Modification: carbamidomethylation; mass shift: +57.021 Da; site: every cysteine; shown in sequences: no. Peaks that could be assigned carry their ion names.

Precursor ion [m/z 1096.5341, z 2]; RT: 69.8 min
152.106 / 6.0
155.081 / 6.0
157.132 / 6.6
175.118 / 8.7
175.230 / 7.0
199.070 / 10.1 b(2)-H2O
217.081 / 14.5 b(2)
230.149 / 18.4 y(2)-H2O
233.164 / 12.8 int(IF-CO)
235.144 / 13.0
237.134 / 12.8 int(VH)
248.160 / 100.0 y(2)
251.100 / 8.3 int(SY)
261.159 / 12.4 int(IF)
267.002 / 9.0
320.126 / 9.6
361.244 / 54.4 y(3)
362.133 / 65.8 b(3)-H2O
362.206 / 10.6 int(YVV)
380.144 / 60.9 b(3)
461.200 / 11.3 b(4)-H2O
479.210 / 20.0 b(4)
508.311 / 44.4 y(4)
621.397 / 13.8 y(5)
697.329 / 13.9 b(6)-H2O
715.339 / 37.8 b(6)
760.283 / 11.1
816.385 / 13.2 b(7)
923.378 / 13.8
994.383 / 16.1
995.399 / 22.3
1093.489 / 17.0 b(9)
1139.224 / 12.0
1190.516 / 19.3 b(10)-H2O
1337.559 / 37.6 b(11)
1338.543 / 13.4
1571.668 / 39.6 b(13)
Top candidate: ESYVVHTNYDEYAIFLTK, 99%
Formula: C102H146N22O32 | Theoretical neutral mass: 2191.0474 Da | Precursor error: +2.9 ppm | Matched intensity: 81% | Bond coverage: 11 of 17 | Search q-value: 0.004 | Protein: Protein AMBP (AMBP, P02760) | Location: 119-136 | Peptide ends: one end was not made by the enzyme | Order not shown by the fragments: E1-S2, V5-H6, N8-Y9, D10-E11, Y12-A13, T17-K18

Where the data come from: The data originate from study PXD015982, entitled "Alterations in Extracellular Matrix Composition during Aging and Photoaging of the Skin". The biological source of the sample is Homo sapiens. Conditions of this sample: material: skin, forearm (sun-exposed); extract: insoluble ECM fraction (CNBr digest). Proteolytic enzyme: trypsin. Recorded with HCD fragmentation (instrument: LTQ Orbitrap Velos).